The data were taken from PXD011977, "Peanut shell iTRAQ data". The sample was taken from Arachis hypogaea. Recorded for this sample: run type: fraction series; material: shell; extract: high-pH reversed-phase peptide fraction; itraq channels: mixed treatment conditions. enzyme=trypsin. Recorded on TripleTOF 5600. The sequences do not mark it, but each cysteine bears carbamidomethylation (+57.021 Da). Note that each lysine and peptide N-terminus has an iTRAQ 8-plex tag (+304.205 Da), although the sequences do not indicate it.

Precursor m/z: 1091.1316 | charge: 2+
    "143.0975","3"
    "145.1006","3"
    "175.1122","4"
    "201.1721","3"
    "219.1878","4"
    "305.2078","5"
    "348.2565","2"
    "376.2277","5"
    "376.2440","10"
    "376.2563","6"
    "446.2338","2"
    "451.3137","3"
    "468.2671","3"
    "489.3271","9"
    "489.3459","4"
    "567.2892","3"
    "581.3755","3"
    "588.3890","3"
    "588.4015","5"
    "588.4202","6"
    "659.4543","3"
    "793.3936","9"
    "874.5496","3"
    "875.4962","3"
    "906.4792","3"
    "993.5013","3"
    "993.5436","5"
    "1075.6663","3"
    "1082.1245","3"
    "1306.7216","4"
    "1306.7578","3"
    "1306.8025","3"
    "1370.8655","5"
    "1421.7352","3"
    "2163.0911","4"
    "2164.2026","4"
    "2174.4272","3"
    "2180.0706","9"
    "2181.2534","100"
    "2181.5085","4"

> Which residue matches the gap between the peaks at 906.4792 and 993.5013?
The gap amounts to 87.0221; the matching residue is serine (S) at residue mass 87.0320.

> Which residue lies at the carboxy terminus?
R = arginine.

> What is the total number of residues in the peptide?
Number of residues: 18.

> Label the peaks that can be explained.
376.2440  b1
793.3936  y7
489.3271  b2
588.4015  b3
1306.7216  y12
906.4792  y8
1421.7352  y13
567.2892  y5
993.5013  y9
348.2565  a1

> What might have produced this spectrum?
ALVATDLSISIPEGTYAR, almost certain, 99%

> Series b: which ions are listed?
b1, b2 and b3.